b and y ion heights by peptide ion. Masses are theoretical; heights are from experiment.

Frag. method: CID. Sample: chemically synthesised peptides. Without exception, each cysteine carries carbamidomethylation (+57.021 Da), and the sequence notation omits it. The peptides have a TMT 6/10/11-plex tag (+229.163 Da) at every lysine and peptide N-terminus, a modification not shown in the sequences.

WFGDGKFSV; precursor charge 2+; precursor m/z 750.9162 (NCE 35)
416.250 20 b1
543.295 1 y8++
563.318 14 b2
575.326 23 b6++
620.339 5 b3
648.861 32 b7++
692.377 43 b8++
709.445 3 y4
735.366 100 b4
766.466 92 y5
792.388 1 b5
881.493 6 y6
938.514 23 y7
1085.583 32 y8

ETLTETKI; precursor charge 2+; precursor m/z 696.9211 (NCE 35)
359.213 19 b1
360.229 3 y4++
460.260 14 b2
467.295 3 y6++
489.360 16 y2
517.818 2 y7++
573.345 20 b3
590.407 37 y3
631.374 100 b7++
674.392 74 b4
719.450 13 y4
803.435 23 b5
820.498 31 y5
904.482 7 b6
933.582 15 y6
1034.630 28 y7

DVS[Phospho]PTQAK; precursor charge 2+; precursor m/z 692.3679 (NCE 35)
345.197 18 b1
376.276 24 y1
444.266 9 b2
447.313 19 y2
470.739 1 y6++
520.273 4 y7++
575.371 8 y3
611.264 15 b3
676.419 16 y4
773.472 100 y5
937.423 7 b6
940.470 4 y6
1008.460 7 b7
1039.539 7 y7

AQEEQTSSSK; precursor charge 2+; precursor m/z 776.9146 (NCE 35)
301.207 29 b1
376.276 25 y1
429.266 24 b2
433.743 2 y6++
463.308 24 y2
498.264 6 y7++
550.340 29 y3
558.308 57 b3
637.372 47 y4
687.351 100 b4
738.419 53 y5
815.410 39 b5
866.478 43 y6
916.457 12 b6
995.521 51 y7
1003.489 14 b7
1090.521 6 b8
1124.563 27 y8
1177.553 10 b9
1252.622 35 y9

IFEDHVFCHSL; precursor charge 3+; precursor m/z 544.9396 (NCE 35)
219.134 9 y2
343.254 2 b1
356.193 6 y3
436.229 100 b5++
450.213 12 y7++
485.763 60 b6++
490.323 2 b2
507.727 76 y8++
516.224 10 y4
559.298 7 b7++
619.365 38 b3
639.313 18 b8++
645.782 5 y10++
663.292 35 y5
707.842 29 b9++
734.392 38 b4
751.358 4 b10++
762.360 18 y6
871.451 9 b5
970.520 1 b6